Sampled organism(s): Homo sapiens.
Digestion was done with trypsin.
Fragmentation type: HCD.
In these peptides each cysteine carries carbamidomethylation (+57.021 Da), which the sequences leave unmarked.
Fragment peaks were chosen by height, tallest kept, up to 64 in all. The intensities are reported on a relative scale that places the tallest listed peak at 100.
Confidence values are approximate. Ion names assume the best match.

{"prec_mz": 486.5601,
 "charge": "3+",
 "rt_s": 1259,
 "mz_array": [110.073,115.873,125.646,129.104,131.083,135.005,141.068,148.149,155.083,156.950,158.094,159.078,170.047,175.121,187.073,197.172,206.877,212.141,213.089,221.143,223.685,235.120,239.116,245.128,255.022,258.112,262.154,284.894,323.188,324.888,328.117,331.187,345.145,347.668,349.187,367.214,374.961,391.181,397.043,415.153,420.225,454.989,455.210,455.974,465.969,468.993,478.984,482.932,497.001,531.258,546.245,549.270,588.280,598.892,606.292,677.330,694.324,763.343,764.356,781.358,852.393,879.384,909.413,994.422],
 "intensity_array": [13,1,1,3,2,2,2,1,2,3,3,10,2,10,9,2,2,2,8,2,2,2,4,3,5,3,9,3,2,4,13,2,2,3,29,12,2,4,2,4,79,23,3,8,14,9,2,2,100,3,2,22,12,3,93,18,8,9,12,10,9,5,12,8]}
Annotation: y(1) +R (175.12), y(2) +S (262.15), y(3) +S (349.19), y(4) +A (420.23), y(5) +E (549.27), y(6) +G (606.29), y(7) +A (677.33), y(8) +S (764.36), y(9) +D (879.38), y(10) +D (994.42), b(3) +KTH (367.21), b(6) +PDD (694.32), b(6)²⁺ (347.67), b(7) +S (781.36), b(7)²⁺ (391.18), b(8) +A (852.39), b(9) +G (909.41), b(9)²⁺ (455.21), y(1)-NH3 (158.09), y(2)-NH3 (245.13), y(5)-H2O (531.26), y(6)-H2O (588.28), b(2)-H2O (212.14), b(7)-H2O (763.34), b(11)-H2O²⁺ (546.25), internal SA-CO (131.08), internal SA-H2O (141.07), internal SA (159.08), internal GE (187.07), internal PD (213.09), internal HP (235.12), internal TH (239.12), internal AGE (258.11), internal PDD (328.12), internal SAGE (345.15), internal PDDS (415.15), imm(H) (110.07)
Possible sequences:
  KTHPDDSAGEASSR - probable
Modified residues: none
Calculated mass: 1456.6542 Da
Precursor error: +2.9 ppm
Share of listed intensity explained: 69%
Bonds covered: 11 of 13
Species: Homo sapiens
Order taken from the database: K1-H3